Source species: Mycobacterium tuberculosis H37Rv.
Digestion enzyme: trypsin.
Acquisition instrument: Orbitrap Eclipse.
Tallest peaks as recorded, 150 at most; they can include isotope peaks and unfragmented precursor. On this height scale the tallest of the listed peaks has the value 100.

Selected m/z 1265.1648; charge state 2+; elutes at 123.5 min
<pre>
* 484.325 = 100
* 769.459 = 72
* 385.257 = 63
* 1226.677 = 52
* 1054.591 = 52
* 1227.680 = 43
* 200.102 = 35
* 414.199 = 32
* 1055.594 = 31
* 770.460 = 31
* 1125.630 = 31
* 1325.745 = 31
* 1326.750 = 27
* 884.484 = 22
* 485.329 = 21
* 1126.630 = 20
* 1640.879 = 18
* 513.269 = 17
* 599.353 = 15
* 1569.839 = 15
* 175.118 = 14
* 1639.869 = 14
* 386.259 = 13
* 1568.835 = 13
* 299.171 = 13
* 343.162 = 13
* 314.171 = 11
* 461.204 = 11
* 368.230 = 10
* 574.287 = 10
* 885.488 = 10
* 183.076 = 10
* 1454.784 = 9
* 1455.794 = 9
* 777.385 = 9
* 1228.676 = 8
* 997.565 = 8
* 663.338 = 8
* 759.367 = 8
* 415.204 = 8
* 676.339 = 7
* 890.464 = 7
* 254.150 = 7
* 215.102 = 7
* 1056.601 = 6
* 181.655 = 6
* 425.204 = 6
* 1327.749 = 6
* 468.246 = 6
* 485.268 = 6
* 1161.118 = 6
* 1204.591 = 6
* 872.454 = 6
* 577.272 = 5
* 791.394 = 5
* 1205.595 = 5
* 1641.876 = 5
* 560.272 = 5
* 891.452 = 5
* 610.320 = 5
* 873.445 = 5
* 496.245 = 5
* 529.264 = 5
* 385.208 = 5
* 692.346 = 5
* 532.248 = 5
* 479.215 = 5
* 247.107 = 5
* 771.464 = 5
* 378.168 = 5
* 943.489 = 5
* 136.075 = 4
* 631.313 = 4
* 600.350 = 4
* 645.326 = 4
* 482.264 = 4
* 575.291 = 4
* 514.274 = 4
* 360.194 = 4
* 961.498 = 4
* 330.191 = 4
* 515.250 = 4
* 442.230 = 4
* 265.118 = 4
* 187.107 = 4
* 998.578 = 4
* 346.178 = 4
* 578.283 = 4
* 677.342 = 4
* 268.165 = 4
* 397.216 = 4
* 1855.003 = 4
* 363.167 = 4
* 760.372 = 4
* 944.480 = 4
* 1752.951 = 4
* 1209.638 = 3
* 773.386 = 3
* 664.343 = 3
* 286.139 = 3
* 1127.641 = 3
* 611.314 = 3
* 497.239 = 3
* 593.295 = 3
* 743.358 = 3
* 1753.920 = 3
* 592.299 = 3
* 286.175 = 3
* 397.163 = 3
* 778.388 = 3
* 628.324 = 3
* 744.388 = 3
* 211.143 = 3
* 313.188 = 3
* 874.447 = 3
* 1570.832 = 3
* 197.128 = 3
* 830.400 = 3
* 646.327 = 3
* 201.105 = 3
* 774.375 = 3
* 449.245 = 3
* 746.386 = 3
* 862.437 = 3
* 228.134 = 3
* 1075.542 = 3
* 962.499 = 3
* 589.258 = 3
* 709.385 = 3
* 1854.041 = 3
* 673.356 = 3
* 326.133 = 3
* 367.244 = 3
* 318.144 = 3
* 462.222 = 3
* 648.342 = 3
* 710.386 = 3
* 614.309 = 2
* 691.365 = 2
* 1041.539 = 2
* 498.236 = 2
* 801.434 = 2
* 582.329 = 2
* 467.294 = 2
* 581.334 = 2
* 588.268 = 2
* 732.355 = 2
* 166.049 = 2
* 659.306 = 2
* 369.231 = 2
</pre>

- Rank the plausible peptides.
    AQVDVYTLANEVTAGLDGLDVPLR | confident, 99%

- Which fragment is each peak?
  136.075 = immonium Y, 175.118 = y1, 183.076 = b2-NH3, 187.107 = internal-VD-CO, 197.128 = internal-VP, 200.102 = b2, 201.105 = b2 M+1, 211.143 = internal-PL, 215.102 = internal-VD, 228.134 = internal-QV, 247.107 = internal-YT-H2O, 265.118 = internal-YT, 268.165 = internal-TLA-H2O, 286.139 = internal-GLD, 286.175 = internal-TLA, 299.171 = b3, 314.171 = internal-VDV, 343.162 = internal-QVD, 367.244 = y3-H2O, 368.230 = y3-NH3, 369.231 = y3-NH3 M+1, 378.168 = internal-DVY, 385.208 = internal-GLDV, 385.257 = y3, 386.259 = y3 M+1, 414.199 = b4, 415.204 = b4 M+1, 442.230 = internal-QVDV, 467.294 = y4-NH3, 479.215 = internal-DVYT, 484.325 = y4, 485.329 = y4 M+1, 496.245 = b5-NH3, 513.269 = b5, 514.274 = b5 M+1, 581.334 = y5-H2O, 582.329 = y5-NH3, 599.353 = y5, 659.306 = b6-NH3, 676.339 = b6, 677.342 = b6 M+1, 759.367 = b7-H2O, 760.372 = b7-H2O M+1, 769.459 = y7, 770.460 = y7 M+1, 771.464 = y7 M+2, 777.385 = b7, 778.388 = b7 M+1, 872.454 = b8-H2O, 873.445 = b8-NH3, 874.447 = b8-NH3 M+1, 884.484 = y8, 885.488 = y8 M+1, 890.464 = b8, 943.489 = b9-H2O, 944.480 = b9-NH3, 961.498 = b9, 962.499 = b9 M+1, 997.565 = y9, 1054.591 = y10, 1055.594 = y10 M+1, 1056.601 = y10 M+2, 1075.542 = b10, 1125.630 = y11, 1126.630 = y11 M+1, 1127.641 = y11 M+2, 1204.591 = b11, 1205.595 = b11 M+1, 1209.638 = y12-NH3, 1226.677 = y12, 1227.680 = y12 M+1, 1228.676 = y12 M+2, 1325.745 = y13, 1326.750 = y13 M+1, 1327.749 = y13 M+2, 1454.784 = y14, 1455.794 = y14 M+1, 1568.835 = y15, 1569.839 = y15 M+1, 1570.832 = y15 M+2, 1639.869 = y16, 1640.879 = y16 M+1, 1641.876 = y16 M+2, 1752.951 = y17